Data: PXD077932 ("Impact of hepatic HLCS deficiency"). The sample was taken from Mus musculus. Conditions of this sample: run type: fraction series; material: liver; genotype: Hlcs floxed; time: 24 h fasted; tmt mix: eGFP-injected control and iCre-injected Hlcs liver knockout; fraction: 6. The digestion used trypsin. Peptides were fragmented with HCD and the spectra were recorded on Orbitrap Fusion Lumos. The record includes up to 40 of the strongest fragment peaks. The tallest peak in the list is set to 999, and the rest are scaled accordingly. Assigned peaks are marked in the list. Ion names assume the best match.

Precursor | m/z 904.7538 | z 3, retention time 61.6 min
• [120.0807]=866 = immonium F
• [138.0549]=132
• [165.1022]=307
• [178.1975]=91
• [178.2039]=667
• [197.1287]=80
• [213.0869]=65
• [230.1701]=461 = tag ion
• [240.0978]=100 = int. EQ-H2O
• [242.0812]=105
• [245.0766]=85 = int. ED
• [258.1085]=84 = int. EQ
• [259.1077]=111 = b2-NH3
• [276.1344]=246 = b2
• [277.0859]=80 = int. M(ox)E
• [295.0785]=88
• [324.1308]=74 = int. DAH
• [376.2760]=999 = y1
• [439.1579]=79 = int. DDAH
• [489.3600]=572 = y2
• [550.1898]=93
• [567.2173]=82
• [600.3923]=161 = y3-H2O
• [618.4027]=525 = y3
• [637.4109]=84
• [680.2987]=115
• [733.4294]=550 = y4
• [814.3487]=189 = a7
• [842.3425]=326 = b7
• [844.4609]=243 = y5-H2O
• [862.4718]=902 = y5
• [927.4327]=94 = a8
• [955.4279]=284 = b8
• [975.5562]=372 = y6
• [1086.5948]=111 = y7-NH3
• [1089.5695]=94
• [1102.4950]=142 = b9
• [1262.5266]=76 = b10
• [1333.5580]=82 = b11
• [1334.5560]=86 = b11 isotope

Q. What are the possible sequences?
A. FQQDDAHIFC(cam)AM(ox)EQIEDEIK(tmt)
Estimated confidence: 99%

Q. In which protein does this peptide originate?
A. Threonine--tRNA ligase 1, cytoplasmic (Tars1, Q9D0R2), residues 457 to 476.

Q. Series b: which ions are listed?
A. b2, b7, b8, b9, b10 and b11.

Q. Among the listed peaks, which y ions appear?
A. y1, y2, y3, y4, y5 and y6.

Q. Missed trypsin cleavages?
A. Missed cleavages: none.